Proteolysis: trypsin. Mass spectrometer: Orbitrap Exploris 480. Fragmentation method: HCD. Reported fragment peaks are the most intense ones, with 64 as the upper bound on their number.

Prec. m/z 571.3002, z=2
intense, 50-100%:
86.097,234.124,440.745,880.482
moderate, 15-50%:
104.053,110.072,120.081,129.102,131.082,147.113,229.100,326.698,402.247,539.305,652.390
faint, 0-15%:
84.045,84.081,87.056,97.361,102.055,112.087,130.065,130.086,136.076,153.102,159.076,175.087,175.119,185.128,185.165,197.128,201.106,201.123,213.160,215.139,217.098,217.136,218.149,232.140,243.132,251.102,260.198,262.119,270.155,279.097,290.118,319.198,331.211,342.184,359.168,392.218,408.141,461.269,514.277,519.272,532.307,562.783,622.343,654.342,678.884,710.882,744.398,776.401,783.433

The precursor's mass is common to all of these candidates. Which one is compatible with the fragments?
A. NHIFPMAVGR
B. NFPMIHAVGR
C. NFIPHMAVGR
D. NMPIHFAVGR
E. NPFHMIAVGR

Option B, NFPMIHAVGR.

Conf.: almost certain
Peaks accounted for: immonium L/I (86.097), a1+ (87.056), immonium M (104.053), immonium H (110.072), immonium R-NH3 (112.087), immonium F (120.081), y1+ (175.119), internal PM-CO (201.106), internal PM (229.100), y2+ (232.140), a2+ (234.124), b2+ (262.119), y5++ (270.155), y6++ (326.698), y3+ (331.211), internal PMI (342.184), b3+ (359.168), y7++ (392.218), y4+ (402.247), y8++ (440.745), y9++ (514.277), y5+ (539.305), p-NH3++ (562.783), y6+ (652.390), y7+ (783.433), y8+ (880.482)